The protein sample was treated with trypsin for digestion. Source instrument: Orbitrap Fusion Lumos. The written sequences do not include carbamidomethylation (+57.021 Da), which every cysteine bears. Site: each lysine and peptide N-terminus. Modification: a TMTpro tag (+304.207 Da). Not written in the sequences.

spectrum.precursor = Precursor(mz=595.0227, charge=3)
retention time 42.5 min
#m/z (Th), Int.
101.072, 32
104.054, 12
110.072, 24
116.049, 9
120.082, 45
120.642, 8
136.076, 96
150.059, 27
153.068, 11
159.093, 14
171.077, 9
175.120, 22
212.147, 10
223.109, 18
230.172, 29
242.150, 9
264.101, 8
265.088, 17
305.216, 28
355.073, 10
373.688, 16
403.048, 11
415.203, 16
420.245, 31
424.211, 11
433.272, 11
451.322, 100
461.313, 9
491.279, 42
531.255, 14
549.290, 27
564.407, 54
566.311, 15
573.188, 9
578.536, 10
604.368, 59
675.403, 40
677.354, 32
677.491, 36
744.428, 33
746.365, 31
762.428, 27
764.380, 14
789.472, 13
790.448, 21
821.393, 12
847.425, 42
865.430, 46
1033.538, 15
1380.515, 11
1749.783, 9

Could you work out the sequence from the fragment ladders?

Precursor record: m/z 595.0227 | charge 3+ | neutral mass 1782.046 Da.

We read the y series from the C-terminus, starting from water plus a proton (19.018):
y1 451.322: +432.304 = K(+304.21)
y2 564.407: +113.085 = L/I
y3 677.491: +113.084 = L/I
Delta (MH+ - last y): 1105.56 = a gap that this step does not resolve

Series: b; read from: N-terminus; start: a proton (1.007):
b1 420.245: +419.238 = D with the terminal +304.21
b2 549.290: +129.045 = E
b3 677.354: +128.064 = Q
b4 764.380: +87.026 = S
b5 865.430: +101.050 = T

Between the cleavages of b 865.430 and y 677.491, by the precursor mass: 241.14 = maybe L/I + Q; order not shown

Result: DEQST<241.14>LLK, incomplete where a mass is shown. L = Leu or Ile.

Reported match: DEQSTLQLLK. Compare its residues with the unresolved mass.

241.14 = LQ (calculated 241.143)
Whole peptide: calculated 1782.038 Da, measured 1782.046.

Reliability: 0.99
Identified fragments: 451.322 (y1) | 564.407 (y2) | 677.491 (y3) | 420.245 (b1) | 549.290 (b2) | 677.354 (b3) | 764.380 (b4) | 865.430 (b5) | 746.365 (b4-H2O) | 847.425 (b5-H2O) | 101.072 (immonium Q) | 305.216 (cleaved tag)